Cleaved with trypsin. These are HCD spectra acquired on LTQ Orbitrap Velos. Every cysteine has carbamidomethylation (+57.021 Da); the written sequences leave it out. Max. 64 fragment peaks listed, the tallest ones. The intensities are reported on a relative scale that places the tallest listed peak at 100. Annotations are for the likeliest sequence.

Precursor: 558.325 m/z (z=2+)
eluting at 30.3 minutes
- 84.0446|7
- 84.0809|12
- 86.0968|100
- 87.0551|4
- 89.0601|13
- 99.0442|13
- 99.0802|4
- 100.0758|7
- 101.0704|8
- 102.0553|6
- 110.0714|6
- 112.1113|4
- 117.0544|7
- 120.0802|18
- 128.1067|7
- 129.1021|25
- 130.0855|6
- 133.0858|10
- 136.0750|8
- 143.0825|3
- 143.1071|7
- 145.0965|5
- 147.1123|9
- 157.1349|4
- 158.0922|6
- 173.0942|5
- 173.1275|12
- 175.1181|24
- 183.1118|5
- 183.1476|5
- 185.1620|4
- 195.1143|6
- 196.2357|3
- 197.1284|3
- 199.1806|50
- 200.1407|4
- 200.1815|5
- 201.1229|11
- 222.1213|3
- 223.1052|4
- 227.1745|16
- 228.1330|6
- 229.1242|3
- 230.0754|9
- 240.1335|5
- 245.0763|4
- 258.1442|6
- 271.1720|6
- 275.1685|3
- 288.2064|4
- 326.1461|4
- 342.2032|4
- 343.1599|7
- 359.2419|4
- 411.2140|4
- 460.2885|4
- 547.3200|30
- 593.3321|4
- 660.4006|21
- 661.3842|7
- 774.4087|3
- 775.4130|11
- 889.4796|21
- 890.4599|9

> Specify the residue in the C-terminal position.
R, arginine.

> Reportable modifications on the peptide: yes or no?
No, none to report.

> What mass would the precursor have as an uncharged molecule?
The expression (m/z − 1.00728) × 2 evaluates to 1114.635 Da.

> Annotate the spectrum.
y1 +R: 175.1181
y2 +L: 288.2064
y3 +A: 359.2419
y4 +T: 460.2885
y5 +S: 547.3200
y6 +I: 660.4006
y7 +D: 775.4130
y8 +N: 889.4796
b2 +LL: 227.1745
y1-17: 158.0922
y2-17: 271.1720
y3-17: 342.2032
a2: 199.1806
internal TA-28: 145.0965
internal TA: 173.0942
internal IS-28: 173.1275
internal IS-18: 183.1118
internal LN-28: 200.1407
internal IS: 201.1229
internal LN: 228.1330
internal ND: 230.0754
internal LND: 343.1599
immonium L/I: 86.0968
immonium N: 87.0551
a2 iso1: 200.1815

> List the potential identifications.
LLNDISTALR [0.99]

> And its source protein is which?
Ras/Rap GTPase-activating protein SynGAP (Syngap1, F6SEU4), residues 717 to 726.

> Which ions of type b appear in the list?
b2.

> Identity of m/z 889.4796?
The ion y8 accounts for m/z 889.4796: the last 8 residues (NDISTALR), charge 1+.

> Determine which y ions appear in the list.
y1, y2, y3, y4, y5, y6, y7 and y8.